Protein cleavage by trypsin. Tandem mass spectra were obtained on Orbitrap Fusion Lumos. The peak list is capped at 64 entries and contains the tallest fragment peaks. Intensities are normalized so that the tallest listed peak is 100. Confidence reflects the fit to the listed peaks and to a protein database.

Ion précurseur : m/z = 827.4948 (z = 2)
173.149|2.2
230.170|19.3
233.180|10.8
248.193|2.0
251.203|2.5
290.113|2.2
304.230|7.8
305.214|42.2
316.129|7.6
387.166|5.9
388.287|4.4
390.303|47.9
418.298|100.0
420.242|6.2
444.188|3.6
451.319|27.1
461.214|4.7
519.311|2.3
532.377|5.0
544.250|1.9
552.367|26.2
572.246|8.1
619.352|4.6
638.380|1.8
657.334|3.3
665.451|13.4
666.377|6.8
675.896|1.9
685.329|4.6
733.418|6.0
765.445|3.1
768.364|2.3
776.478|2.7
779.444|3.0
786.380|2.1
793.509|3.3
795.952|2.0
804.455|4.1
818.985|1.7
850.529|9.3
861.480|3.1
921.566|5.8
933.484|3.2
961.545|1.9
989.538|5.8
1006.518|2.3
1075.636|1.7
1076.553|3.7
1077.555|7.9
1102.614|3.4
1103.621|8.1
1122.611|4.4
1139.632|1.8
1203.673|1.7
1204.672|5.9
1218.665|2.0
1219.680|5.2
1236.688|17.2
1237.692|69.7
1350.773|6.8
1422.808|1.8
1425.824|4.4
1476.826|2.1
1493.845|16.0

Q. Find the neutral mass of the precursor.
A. In daltons, 1652.975, from (m/z − 1.00728) × 2.

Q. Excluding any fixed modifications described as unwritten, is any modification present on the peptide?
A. Yes: a TMTpro tag on the N-terminus, dioxidation on W3 and a TMTpro tag on K9.

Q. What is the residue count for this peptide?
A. 9 residues.

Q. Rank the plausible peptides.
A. [TMTpro]-LPW[Dioxidation]AGQLTK[TMTpro] [fairly confident, 90%]

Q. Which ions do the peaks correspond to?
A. 290.113 is internal W[Dioxidation]A | 305.214 is intact tag | 316.129 is internal PW[Dioxidation] | 387.166 is internal PW[Dioxidation]A | 390.303 is a(1) | 418.298 is b(1) | 444.188 is internal PW[Dioxidation]AG | 451.319 is y(1) | 552.367 is y(2) | 572.246 is internal PW[Dioxidation]AGQ | 665.451 is y(3) | 685.329 is internal PW[Dioxidation]AGQL | 733.418 is b(3) | 776.478 is y(4)-NH3 | 793.509 is y(4) | 804.455 is b(4) | 818.985 is prec-NH3++ | 850.529 is y(5) | 861.480 is b(5) | 921.566 is y(6) | 961.545 is a(6) | 989.538 is b(6) | 1102.614 is b(7) | 1122.611 is y(7)-NH3 | 1139.632 is y(7) | 1203.673 is b(8) | 1236.688 is y(8)

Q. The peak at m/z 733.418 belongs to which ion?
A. At m/z 733.418: b(3), corresponding to the first 3 residues (LPW), charge 1+.

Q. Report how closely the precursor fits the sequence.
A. Error in ppm: +0.2 (calculated m/z 827.4946).

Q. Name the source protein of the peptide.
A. Pre-B-cell leukemia transcription factor-interacting protein 1 (Pbxip1, Q3TVI8), residues 622 to 630.